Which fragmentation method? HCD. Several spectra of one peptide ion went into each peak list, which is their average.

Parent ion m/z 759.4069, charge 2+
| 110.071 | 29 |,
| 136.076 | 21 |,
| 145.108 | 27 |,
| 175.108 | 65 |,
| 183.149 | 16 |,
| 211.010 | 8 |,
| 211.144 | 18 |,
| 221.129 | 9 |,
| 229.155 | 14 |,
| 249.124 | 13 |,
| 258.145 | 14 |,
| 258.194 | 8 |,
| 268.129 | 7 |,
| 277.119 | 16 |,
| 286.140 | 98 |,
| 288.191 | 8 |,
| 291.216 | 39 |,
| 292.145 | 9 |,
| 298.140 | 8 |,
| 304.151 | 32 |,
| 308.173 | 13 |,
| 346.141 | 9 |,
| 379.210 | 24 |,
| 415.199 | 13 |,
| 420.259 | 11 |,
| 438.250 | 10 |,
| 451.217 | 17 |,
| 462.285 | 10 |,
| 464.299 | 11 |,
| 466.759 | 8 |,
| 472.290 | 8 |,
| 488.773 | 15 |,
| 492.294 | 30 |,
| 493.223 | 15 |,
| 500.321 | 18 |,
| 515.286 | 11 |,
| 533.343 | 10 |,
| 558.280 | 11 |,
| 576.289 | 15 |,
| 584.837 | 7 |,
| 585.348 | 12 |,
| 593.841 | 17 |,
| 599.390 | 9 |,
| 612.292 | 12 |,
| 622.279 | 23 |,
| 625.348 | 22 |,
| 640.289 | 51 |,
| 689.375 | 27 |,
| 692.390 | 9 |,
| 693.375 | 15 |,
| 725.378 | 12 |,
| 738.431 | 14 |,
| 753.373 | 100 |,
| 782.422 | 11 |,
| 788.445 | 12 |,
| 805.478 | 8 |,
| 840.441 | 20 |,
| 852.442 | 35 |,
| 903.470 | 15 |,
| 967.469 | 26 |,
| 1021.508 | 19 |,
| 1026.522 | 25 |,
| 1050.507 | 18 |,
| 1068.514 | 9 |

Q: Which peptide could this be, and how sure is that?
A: (itraq4)-YAIWFC(cam)LEK(itraq4)
Assignment confidence: 0.99
Other possibilities: -

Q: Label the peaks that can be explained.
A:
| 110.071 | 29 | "n/a",
| 136.076 | 21 | "imm(Y)",
| 145.108 | 27 | "intact tag",
| 175.108 | 65 | "n/a",
| 183.149 | 16 | "n/a",
| 211.010 | 8 | "n/a",
| 211.144 | 18 | "n/a",
| 221.129 | 9 | "n/a",
| 229.155 | 14 | "n/a",
| 249.124 | 13 | "n/a",
| 258.145 | 14 | "n/a",
| 258.194 | 8 | "n/a",
| 268.129 | 7 | "n/a",
| 277.119 | 16 | "n/a",
| 286.140 | 98 | "n/a",
| 288.191 | 8 | "n/a",
| 291.216 | 39 | "y1",
| 292.145 | 9 | "n/a",
| 298.140 | 8 | "n/a",
| 304.151 | 32 | "n/a",
| 308.173 | 13 | "b1",
| 346.141 | 9 | "n/a",
| 379.210 | 24 | "b2",
| 415.199 | 13 | "n/a",
| 420.259 | 11 | "y2",
| 438.250 | 10 | "n/a",
| 451.217 | 17 | "n/a",
| 462.285 | 10 | "n/a",
| 464.299 | 11 | "a3",
| 466.759 | 8 | "n/a",
| 472.290 | 8 | "n/a",
| 488.773 | 15 | "n/a",
| 492.294 | 30 | "b3",
| 493.223 | 15 | "n/a",
| 500.321 | 18 | "n/a",
| 515.286 | 11 | "n/a",
| 533.343 | 10 | "y3",
| 558.280 | 11 | "n/a",
| 576.289 | 15 | "n/a",
| 584.837 | 7 | "n/a",
| 585.348 | 12 | "n/a",
| 593.841 | 17 | "n/a",
| 599.390 | 9 | "n/a",
| 612.292 | 12 | "n/a",
| 622.279 | 23 | "n/a",
| 625.348 | 22 | "n/a",
| 640.289 | 51 | "n/a",
| 689.375 | 27 | "n/a",
| 692.390 | 9 | "n/a",
| 693.375 | 15 | "y4",
| 725.378 | 12 | "n/a",
| 738.431 | 14 | "n/a",
| 753.373 | 100 | "n/a",
| 782.422 | 11 | "n/a",
| 788.445 | 12 | "n/a",
| 805.478 | 8 | "n/a",
| 840.441 | 20 | "y5",
| 852.442 | 35 | "n/a",
| 903.470 | 15 | "n/a",
| 967.469 | 26 | "b6-18",
| 1021.508 | 19 | "n/a",
| 1026.522 | 25 | "y6",
| 1050.507 | 18 | "n/a",
| 1068.514 | 9 | "n/a"

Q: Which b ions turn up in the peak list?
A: b1, b2 and b3.

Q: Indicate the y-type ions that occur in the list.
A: y1, y2, y3, y4, y5 and y6.